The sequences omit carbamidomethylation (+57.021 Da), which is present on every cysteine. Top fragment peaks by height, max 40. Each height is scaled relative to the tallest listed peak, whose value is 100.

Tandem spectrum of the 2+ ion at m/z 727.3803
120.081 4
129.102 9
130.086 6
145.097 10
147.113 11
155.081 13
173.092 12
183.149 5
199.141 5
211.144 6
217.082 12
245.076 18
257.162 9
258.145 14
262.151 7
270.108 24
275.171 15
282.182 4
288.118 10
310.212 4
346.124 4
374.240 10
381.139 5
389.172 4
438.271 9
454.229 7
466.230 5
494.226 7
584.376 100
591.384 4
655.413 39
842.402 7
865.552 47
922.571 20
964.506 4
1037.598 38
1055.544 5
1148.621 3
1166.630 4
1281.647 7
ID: ATDEN(+0.98)GPLAPLVQK
Estimated confidence: secure
Formula: C63H104N16O23 | Mass error: +0.0 ppm | Bond coverage: 10 of 13 | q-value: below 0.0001 | From protein: Alpha-aminoadipate reductase (SMACR_01210, A0A8S8ZNX2) | Stretches of unproven order: A1-T2, P7-L8, P10-L11
Interpreted peaks: 147.113 -> y1 | 275.171 -> y2 | 374.240 -> y3 | 584.376 -> y5 | 655.413 -> y6 | 865.552 -> y8 | 922.571 -> y9 | 1037.598 -> y10 | 1166.630 -> y11 | 173.092 -> b2 | 288.118 -> b3 | 129.102 -> y1-H2O | 130.086 -> y1-NH3 | 257.162 -> y2-H2O | 258.145 -> y2-NH3 | 1148.621 -> y11-H2O | 155.081 -> b2-H2O | 270.108 -> b3-H2O | 145.097 -> a2 | 183.149 -> internal PL-CO | 211.144 -> internal PL | 217.082 -> internal TD | 245.076 -> internal DE | 282.182 -> internal PLA | 310.212 -> internal PLV | 346.124 -> internal TDE | 438.271 -> internal PLVQ | 591.384 -> internal PLAPLV

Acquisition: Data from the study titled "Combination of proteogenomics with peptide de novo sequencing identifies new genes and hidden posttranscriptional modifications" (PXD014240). The biological source of the sample is Sordaria macrospora. Conditions of this sample: strain: R19027 (wild type); genotype: wild type; genome: PRJNA391581; material: mycelium; time: 7 days; medium: BMM liquid medium; method: trypsin digestion, pH 8. Peptides were generated by digestion with trypsin.